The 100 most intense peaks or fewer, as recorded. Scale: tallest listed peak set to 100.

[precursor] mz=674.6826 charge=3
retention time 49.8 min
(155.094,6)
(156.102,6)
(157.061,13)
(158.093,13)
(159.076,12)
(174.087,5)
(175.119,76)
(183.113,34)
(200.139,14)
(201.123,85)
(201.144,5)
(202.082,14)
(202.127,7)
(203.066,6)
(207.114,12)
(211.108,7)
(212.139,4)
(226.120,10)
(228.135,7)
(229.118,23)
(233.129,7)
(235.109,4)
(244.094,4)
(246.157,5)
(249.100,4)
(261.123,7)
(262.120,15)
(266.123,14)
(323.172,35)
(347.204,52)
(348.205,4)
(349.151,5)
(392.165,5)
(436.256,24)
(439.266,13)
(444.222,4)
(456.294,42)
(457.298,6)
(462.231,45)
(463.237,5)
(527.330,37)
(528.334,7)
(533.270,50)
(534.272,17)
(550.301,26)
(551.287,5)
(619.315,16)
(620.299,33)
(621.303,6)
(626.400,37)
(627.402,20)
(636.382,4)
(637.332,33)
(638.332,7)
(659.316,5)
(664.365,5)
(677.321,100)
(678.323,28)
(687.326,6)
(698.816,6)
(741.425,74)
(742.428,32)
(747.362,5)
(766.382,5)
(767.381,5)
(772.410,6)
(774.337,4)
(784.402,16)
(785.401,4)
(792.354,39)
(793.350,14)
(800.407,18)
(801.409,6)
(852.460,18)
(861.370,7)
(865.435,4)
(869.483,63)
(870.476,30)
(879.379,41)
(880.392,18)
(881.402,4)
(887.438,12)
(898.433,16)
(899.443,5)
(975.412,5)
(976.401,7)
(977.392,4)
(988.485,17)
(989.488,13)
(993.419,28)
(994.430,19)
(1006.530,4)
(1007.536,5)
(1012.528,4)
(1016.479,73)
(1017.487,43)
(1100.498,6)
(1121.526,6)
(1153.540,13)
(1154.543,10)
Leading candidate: DATRGWLSEHQDVAPALR
ID confidence: strong
Other possibilities: none
Molecular formula: C87H136N28O28
Precursor error: +8.9 ppm
Explained intensity: 37%
Backbone bonds with an ion: 11 of 17
Measured neutral mass: 2021.026 Da
Residues whose order the peaks leave open: D1-R4, G5-W6, P15-L17
Fragment assignments: 158.093 = y1-17, 159.076 = a2, 175.119 = y1, 439.266 = y4-17, 444.222 = b4, 456.294 = y4, 457.298 = y4 13C, 527.330 = y5, 528.334 = y5 13C, 626.400 = y6, 627.402 = y6 13C, 687.326 = b6, 698.816 = b12^2, 741.425 = y7, 742.428 = y7 13C, 772.410 = a7, 800.407 = b7, 801.409 = b7 13C, 852.460 = y8-17, 869.483 = y8, 887.438 = b8, 988.485 = a9, 989.488 = a9 13C, 1016.479 = b9, 1017.487 = b9 13C, 1153.540 = b10, 1154.543 = b10 13C

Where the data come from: The sample originates from Microbacterium sp. Sample details: strain: HG3. Cleavage enzyme: trypsin. Mass spectrometer used: Q Exactive HF.